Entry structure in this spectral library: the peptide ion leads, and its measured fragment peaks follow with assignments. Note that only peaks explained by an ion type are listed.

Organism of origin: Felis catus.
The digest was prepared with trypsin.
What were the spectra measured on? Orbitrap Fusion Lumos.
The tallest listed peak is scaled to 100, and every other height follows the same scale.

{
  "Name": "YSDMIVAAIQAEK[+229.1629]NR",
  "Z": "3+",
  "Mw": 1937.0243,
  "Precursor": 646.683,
  "peaks": [[104.053, 8, "imm. M"], [136.075, 64, "imm. Y"], [171.113, 5, "int VA"], [175.118, 14, "y1"], [223.107, 14, "a2"], [230.170, 25, "cleaved tag"], [242.150, 7, "int IQ"], [247.074, 9, "int DM"], [251.102, 8, "b2"], [334.106, 8, "int SDM"], [348.119, 13, "b3-H2O"], [366.129, 43, "b3"], [487.782, 6, "y6^2"], [544.324, 8, "y7^2"], [579.843, 21, "y8^2"], [615.361, 55, "y9^2"], [656.382, 5, "y10-NH3^2"], [664.895, 100, "y10^2"], [721.437, 45, "y11^2"], [786.957, 14, "y12^2"], [844.469, 24, "y13^2"], [846.498, 8, "y5"], [887.985, 15, "y14^2"], [974.556, 14, "y6"], [1087.635, 8, "y7"], [1158.673, 8, "y8"], [1229.711, 15, "y9"], [1328.778, 7, "y10"]]
}
Confidence: 99%